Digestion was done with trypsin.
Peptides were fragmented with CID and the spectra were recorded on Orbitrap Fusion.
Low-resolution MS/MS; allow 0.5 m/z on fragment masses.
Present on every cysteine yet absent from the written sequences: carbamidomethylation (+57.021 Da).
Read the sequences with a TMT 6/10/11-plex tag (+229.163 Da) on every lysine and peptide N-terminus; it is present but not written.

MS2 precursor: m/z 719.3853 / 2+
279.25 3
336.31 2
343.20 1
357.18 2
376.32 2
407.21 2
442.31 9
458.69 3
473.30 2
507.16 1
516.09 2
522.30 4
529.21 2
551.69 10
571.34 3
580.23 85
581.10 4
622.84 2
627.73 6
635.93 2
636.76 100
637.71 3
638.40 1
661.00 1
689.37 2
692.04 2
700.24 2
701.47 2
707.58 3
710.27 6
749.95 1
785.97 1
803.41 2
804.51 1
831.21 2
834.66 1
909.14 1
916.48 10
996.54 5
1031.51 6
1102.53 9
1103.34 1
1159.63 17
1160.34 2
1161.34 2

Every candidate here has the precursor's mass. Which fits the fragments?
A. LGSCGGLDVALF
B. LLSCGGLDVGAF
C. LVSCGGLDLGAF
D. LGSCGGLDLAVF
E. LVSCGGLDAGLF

Option E. Per candidate, the matched b and y ions number 3 for A, 1 for B, 12 for C, 3 for D and 16 for E.

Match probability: 99%
Peak identities:
279.25 y2
336.31 y3
407.21 y4
442.31 b2
522.30 y5
529.21 b3
710.27 p-H2O++
803.41 b6
804.51 b6 13C
916.48 b7
996.54 y10
1031.51 b8
1102.53 b9
1103.34 b9 13C
1159.63 b10